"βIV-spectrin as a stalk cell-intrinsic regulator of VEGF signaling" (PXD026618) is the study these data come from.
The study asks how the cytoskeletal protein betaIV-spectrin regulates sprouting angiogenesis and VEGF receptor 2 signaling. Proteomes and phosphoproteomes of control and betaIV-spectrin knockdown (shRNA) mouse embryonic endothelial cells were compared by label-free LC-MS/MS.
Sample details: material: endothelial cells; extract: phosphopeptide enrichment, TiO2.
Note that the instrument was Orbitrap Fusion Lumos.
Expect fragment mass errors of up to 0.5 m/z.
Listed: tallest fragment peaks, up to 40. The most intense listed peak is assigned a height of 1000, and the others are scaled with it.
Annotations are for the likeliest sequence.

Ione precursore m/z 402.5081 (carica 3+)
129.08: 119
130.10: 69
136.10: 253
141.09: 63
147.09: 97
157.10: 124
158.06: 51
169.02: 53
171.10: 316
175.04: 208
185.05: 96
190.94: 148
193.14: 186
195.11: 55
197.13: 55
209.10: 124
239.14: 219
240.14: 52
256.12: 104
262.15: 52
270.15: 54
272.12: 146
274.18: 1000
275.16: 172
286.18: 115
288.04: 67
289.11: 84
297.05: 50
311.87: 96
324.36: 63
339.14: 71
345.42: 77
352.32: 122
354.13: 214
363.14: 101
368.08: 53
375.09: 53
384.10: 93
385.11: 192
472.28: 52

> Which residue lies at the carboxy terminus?
Arginine (R).

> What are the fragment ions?
175.04 y(1)+ +R, 272.12 y(2)+ +P, 324.36 y(5)++ +AHS(+79.97), 384.10 b(8)++, 157.10 y(1)-H2O+, 171.10 y(3)-H3PO4++, 193.14 a(2)+, 136.10 Y immonium

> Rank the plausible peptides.
#1 GYPSPGAHS(+79.97)PR [high, 90%]
#2 GYPS(+79.97)PGAHSPR [very low, 5%]
Positional isomers that this scan does not fully resolve.

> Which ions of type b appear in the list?
b8.

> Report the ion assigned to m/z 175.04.
The peak at m/z 175.04 comes from y(1)+, that is, the last residue (R), charge 1+.

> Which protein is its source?
Tensin-2 (Tns2, Q8CGB6), residues 817 to 827.